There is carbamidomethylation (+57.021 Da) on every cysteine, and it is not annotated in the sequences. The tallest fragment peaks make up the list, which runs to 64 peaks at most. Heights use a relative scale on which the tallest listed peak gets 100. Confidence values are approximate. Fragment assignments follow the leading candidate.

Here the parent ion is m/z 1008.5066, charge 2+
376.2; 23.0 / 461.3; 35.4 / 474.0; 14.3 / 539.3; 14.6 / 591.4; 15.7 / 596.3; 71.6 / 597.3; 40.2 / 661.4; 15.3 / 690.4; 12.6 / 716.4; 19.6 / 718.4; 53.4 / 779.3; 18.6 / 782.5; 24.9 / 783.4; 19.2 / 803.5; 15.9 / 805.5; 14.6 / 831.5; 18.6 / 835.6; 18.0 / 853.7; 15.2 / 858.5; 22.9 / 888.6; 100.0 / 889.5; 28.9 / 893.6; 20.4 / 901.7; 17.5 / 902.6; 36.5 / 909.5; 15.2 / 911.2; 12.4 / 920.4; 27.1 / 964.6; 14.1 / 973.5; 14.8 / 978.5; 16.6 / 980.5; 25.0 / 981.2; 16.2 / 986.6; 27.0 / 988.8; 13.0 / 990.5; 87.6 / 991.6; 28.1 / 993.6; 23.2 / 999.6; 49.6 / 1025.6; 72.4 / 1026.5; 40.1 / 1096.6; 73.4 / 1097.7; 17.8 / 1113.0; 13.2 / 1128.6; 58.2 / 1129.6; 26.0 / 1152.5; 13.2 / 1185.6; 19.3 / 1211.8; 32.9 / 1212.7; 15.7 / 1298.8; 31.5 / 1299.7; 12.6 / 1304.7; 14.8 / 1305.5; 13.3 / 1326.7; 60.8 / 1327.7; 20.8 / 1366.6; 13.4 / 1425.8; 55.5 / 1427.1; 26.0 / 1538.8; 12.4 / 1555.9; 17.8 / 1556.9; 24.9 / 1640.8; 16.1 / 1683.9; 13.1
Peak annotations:
m/z 461.3: y5
m/z 591.4: b6
m/z 661.4: y7
m/z 690.4: b7
m/z 718.4: y8
m/z 805.5: b8
m/z 831.5: y9
m/z 835.6: y17^2
m/z 888.6: y10
m/z 889.5: y10 13C
m/z 902.6: b9-H2O
m/z 920.4: b9
m/z 973.5: b10-H2O
m/z 991.6: b10
m/z 999.6: precursor-H2O^2
m/z 1025.6: y11
m/z 1026.5: y11 13C
m/z 1096.6: y12
m/z 1097.7: y12 13C
m/z 1128.6: b11
m/z 1129.6: b11 13C
m/z 1185.6: b12
m/z 1211.8: y13
m/z 1212.7: y13 13C
m/z 1298.8: b13
m/z 1299.7: b13 13C
m/z 1326.7: y14
m/z 1327.7: y14 13C
m/z 1425.8: y15
m/z 1555.9: b16
m/z 1556.9: y16
m/z 1683.9: b18
ID: FGAALMVDDAHGLGTVGATGR
Conf.: high
Could also be: none found
Elemental formula: C86H138N26O28S
Calculated monoisotopic mass: 2014.9895 Da
Precursor error: +4.6 ppm
Matched intensity: 60%
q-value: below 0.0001
Precursor neutral mass: 2014.999 Da
Stretches of unproven order: F1-A4, T15-V16, G17-A18, T19-R21

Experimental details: The sample was taken from Cutibacterium granulosum DSM 20700. The proteins had been digested by trypsin. Tandem mass spectra were obtained on Orbitrap Fusion Lumos by means of CID fragmentation. MS2 resolution: low (0.5 m/z tolerance).